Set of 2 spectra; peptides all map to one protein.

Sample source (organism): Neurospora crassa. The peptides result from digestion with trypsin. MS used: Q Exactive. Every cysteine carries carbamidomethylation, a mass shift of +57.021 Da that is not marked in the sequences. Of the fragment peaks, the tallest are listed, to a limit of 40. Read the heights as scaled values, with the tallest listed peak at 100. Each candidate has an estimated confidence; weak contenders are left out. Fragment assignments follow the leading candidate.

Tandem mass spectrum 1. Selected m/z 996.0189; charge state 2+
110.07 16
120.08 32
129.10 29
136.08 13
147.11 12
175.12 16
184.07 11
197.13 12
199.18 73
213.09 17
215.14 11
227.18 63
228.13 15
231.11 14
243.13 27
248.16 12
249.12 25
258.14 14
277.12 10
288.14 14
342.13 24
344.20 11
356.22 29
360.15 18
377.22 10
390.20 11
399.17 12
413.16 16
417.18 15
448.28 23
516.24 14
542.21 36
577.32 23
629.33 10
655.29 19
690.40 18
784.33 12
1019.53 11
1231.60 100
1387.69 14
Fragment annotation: 1231.60 y11 | 199.18 a2 | 227.18 b2 | 542.21 int PDEAE | 120.08 immonium F | 129.10 y1-H2O | 356.22 b3 | 243.13 int LE | 249.12 int FT | 342.13 int PDE | 577.32 y5 | 448.28 y4 | 655.29 int PDEAEI | 690.40 y6 | 213.09 int PD | 413.16 int PDEA | 1387.69 y13 | 258.14 int TGV | 231.11 int FT-H2O | 248.16 y2 | 197.13 int VP | 147.11 y1 | 390.20 int LEF | 1019.53 y9 | 215.14 int LT | 277.12 int EF
Match: LLEFTGVPDEAEIESLTK, 0.99

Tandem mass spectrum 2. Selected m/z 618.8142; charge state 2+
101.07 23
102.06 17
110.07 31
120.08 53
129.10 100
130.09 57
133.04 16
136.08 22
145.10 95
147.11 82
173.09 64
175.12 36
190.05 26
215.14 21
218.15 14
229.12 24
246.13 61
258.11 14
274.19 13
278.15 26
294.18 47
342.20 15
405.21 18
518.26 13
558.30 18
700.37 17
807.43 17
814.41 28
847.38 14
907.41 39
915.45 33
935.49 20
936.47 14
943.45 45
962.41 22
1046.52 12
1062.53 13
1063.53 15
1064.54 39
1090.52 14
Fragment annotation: 129.10 y1-H2O | 145.10 a2 | 147.11 y1 | 173.09 b2 | 130.09 y1-NH3 | 120.08 immonium F | 294.18 y2 | 943.45 b8 | 1064.54 y8 | 915.45 a8 | 814.41 b7 | 101.07 immonium Q | 935.49 y7 | 405.21 y3-H2O | 102.06 immonium E | 807.43 y6 | 1063.53 a9 isotope | 258.11 int EQ | 1090.52 b9 | 1062.53 a9 | 1046.52 y8-H2O
Match: TAEQLRDEFK, 0.99

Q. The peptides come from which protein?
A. MIF4G domain-containing protein (NCU07868, U9WGE0).